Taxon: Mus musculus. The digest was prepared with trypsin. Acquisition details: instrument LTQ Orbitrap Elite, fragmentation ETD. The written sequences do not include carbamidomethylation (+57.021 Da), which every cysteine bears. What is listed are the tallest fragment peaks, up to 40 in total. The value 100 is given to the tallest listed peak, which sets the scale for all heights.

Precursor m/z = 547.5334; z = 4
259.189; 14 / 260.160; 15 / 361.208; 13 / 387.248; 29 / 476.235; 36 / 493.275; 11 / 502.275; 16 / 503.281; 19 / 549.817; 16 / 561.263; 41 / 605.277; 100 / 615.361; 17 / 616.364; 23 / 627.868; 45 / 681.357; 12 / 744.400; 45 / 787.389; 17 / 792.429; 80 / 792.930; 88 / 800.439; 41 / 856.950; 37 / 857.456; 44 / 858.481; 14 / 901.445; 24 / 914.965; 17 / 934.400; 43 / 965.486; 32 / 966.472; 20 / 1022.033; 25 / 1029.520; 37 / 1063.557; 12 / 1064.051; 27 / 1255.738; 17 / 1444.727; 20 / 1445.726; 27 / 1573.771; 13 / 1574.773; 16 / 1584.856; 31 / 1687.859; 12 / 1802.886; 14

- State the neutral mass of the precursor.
  2186.104 Da [(m/z − 1.00728) × 4].

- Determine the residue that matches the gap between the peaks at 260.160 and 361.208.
  Spacing 101.048 -> threonine (T), residue mass 101.048.

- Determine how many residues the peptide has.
  Length: 18 residues.

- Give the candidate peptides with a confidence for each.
  ELTDEEAERLQLEIDQKK
ID confidence: confident, 99%
Alternative assignments: nothing close

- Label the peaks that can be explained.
  z2	259.189
c2	260.160
c3	361.208
z3	387.248
c4	476.235
z8(2+)	493.275
z4	502.275
z4+H	503.281
z9(2+)	549.817
c5	605.277
z5	615.361
z5+H	616.364
z10(2+)	627.868
z17(3+)	681.357
z6	744.400
c13(2+)	787.389
z13(2+)	792.429
z13(2+) 13C	792.930
z14(2+)	856.950
z14(2+) 13C	857.456
c15(2+)	901.445
c8	934.400
c17(2+)	1029.520
z10+H	1255.738
c12	1444.727
c12 13C	1445.726
c13	1573.771
c13 13C	1574.773
z13+H	1584.856

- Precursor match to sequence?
  The calculated m/z comes out at 547.5339, for an error of -1.0 ppm.